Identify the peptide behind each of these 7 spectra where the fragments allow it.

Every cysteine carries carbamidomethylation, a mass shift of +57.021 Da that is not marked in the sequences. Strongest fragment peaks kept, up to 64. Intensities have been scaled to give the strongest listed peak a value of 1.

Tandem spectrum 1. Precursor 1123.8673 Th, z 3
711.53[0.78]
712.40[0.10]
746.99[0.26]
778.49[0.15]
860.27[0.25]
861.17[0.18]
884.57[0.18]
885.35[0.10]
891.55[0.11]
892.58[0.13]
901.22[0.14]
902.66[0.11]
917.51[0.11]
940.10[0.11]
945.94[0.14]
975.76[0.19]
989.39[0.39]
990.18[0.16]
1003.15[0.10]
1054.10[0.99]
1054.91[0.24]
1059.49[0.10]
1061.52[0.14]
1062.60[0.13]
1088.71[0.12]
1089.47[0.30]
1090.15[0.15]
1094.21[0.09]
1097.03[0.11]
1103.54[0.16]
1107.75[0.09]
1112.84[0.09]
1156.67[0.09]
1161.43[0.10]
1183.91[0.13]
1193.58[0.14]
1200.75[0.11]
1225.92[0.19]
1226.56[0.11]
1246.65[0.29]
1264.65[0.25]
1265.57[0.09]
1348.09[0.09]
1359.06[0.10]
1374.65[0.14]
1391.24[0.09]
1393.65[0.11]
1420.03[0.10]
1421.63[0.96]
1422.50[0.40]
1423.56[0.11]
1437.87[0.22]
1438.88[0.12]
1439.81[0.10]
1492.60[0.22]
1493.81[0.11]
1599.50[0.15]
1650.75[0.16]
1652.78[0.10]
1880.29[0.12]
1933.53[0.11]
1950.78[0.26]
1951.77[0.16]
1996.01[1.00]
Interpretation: no peptide assigned
Neutral mass: 3368.580 Da

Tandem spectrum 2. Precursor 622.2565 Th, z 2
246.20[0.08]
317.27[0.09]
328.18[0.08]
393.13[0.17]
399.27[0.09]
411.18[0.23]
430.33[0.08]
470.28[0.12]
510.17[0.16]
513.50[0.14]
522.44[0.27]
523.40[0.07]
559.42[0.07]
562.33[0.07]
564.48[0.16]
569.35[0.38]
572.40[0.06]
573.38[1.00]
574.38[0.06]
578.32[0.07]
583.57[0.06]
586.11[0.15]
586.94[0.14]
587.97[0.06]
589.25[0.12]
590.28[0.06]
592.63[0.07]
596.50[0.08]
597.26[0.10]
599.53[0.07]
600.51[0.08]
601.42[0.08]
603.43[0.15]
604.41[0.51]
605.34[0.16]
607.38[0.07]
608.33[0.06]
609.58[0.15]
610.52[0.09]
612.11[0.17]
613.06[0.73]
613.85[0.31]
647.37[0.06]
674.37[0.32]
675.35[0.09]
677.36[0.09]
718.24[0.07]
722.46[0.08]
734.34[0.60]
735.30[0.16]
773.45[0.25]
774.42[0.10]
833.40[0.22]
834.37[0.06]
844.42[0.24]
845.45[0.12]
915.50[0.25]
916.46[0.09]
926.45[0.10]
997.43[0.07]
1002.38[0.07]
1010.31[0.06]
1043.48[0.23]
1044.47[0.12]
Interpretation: unidentified
Neutral mass: 1242.498 Da

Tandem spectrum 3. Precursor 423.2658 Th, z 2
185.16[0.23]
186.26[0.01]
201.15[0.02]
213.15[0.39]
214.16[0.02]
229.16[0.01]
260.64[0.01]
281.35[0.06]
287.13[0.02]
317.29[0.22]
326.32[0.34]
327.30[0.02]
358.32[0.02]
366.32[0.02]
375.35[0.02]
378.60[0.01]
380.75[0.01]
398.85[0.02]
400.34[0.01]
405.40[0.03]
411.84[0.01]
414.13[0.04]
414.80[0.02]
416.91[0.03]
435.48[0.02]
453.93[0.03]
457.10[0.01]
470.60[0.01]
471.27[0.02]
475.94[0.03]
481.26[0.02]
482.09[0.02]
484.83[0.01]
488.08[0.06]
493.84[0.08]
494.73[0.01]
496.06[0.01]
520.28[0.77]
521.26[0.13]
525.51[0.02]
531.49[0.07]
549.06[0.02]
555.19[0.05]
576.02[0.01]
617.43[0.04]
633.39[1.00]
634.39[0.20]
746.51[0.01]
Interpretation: no reliable match
Neutral mass: 844.517 Da

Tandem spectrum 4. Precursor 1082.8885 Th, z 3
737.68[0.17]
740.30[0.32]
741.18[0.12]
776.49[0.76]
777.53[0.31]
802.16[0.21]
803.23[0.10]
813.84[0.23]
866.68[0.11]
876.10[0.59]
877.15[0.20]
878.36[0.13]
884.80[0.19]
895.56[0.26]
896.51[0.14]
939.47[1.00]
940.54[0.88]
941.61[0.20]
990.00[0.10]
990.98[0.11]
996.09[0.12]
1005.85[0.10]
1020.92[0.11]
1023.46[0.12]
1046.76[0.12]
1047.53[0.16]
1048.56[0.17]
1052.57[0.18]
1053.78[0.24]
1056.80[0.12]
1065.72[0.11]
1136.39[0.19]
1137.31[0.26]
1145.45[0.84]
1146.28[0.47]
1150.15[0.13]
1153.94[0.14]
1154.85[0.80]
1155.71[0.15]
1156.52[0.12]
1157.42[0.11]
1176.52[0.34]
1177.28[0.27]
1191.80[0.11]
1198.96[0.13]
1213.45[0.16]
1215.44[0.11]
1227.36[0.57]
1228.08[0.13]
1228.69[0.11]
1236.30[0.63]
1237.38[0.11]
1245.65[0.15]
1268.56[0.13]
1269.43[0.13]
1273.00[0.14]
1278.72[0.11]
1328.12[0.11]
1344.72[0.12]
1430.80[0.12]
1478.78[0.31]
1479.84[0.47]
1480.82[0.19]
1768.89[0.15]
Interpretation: unknown
Neutral mass: 3245.644 Da

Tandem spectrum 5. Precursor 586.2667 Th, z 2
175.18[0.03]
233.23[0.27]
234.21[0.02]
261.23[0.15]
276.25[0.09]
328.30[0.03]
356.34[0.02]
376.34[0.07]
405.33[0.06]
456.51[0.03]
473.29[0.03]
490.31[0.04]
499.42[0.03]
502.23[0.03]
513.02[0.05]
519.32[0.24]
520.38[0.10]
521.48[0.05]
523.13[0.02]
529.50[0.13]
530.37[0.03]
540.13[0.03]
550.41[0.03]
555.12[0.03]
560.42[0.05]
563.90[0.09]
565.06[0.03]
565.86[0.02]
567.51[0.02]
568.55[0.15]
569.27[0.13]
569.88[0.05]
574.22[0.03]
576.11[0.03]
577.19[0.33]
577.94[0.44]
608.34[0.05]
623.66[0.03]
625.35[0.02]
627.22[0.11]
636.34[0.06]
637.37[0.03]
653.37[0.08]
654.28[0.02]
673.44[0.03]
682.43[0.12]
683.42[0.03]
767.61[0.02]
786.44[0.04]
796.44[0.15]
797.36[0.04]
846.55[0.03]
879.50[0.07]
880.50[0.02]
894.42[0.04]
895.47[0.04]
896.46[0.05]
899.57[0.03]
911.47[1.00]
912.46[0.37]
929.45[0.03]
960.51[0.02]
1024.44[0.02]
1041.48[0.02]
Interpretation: FIDNYNETR
How sure: probable
PTMs: none
Chemical formula: C51H74N14O18
Precursor mass error: -10.0 ppm
Neutral mass: 1170.519 Da
Annotated peaks:
175.18 y1
233.23 a2
261.23 b2
276.25 y2
376.34 b3
405.33 y3
473.29 b4-NH3
490.31 b4
519.32 y4
520.38 y4 M+1
577.19 precursor-H2O++
625.35 a5
636.34 b5-NH3
653.37 b5
654.28 b5 M+1
682.43 y5
683.42 y5 M+1
796.44 y6
797.36 y6 M+1
879.50 b7-NH3
880.50 b7-NH3 M+1
894.42 y7-NH3
896.46 b7
911.47 y7
912.46 y7 M+1
1024.44 y8

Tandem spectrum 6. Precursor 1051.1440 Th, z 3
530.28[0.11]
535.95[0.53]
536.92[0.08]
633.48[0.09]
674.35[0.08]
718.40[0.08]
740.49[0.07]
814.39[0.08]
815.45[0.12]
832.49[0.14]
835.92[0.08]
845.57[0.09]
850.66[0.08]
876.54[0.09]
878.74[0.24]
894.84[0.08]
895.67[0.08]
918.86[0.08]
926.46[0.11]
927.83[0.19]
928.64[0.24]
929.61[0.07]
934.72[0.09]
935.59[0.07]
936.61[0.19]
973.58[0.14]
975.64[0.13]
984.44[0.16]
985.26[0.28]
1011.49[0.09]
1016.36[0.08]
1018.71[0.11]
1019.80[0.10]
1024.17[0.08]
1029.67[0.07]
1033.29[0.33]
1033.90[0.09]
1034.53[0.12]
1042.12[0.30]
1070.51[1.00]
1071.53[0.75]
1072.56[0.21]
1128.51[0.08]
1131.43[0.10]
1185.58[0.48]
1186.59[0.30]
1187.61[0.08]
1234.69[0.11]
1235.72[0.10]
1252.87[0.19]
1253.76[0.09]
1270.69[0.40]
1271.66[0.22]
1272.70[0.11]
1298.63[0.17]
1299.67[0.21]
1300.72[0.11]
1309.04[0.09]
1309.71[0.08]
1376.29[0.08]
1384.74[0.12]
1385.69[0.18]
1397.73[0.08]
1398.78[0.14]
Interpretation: unidentified
Neutral mass: 3150.410 Da

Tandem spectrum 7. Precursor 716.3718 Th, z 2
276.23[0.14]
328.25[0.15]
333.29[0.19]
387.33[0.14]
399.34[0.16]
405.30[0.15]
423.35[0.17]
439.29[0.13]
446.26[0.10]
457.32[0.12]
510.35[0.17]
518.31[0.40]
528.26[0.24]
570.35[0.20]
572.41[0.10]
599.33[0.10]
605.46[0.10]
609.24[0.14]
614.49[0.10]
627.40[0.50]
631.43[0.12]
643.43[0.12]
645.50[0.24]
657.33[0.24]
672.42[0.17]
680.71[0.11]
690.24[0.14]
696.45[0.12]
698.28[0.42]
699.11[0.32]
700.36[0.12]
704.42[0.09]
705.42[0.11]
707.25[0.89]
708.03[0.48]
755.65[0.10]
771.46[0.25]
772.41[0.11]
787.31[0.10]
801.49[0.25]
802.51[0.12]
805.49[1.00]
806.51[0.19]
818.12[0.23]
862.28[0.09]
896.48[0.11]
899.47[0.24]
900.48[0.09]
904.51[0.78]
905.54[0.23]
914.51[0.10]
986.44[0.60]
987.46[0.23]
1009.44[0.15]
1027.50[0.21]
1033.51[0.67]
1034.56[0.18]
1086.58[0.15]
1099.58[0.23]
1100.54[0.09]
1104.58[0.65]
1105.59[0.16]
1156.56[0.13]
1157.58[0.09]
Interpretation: none found
Neutral mass: 1430.729 Da

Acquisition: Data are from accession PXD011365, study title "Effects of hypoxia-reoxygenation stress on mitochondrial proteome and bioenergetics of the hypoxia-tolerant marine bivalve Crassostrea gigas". Sampled organism(s): Magallana gigas. For digestion, trypsin was used. The fragment scans are low resolution (about ±0.5 m/z).